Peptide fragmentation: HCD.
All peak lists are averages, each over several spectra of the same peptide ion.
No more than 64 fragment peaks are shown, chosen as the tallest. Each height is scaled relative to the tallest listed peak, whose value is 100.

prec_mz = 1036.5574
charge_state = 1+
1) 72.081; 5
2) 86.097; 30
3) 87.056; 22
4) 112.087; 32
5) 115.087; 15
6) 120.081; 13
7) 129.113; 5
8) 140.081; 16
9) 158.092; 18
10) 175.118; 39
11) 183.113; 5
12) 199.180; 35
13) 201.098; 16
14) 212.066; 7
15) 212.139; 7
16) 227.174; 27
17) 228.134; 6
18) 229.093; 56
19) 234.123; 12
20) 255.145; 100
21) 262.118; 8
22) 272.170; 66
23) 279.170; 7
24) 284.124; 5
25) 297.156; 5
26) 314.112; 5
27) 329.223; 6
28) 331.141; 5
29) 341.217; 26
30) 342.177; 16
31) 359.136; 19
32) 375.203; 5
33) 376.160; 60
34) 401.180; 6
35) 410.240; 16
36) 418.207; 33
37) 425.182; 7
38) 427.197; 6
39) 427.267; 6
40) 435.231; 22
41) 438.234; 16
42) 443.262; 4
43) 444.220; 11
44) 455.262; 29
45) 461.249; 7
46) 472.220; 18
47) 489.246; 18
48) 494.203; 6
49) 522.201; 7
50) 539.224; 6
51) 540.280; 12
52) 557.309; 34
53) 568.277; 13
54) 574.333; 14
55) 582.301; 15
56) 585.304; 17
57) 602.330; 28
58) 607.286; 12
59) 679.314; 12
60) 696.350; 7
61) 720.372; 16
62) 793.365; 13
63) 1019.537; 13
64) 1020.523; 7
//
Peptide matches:
1. LLNNFYPR	99%
Mods: none
Chemical formula: C49H73N13O12
Theoretical neutral mass: 1035.5502 Da
Matched intensity: 53%
Bond coverage: 6 of 7
Peak identities: y1 +R (175.118) | y2 +P (272.170) | y3 +Y (435.231) | y4 +F (582.301) | y5 +N (696.350) | b2 +LL (227.174) | b3 +N (341.217) | b4 +N (455.262) | b5 +F (602.330) | y5-NH3 (679.314) | y6-NH3 (793.365) | b4-NH3 (438.234) | b5-NH3 (585.304) | a2 (199.180) | a4 (427.267) | a5 (574.333) | p-NH3 (1019.537) | int. LNN (342.177) | int. NNF (376.160) | int. NFY (425.182) | int. LNNF (489.246) | int. NNFY (539.224) | imm(L/I) (86.097) | imm(N) (87.056) | imm(R-NH3) (112.087) | imm(F) (120.081) | imm(R) (129.113)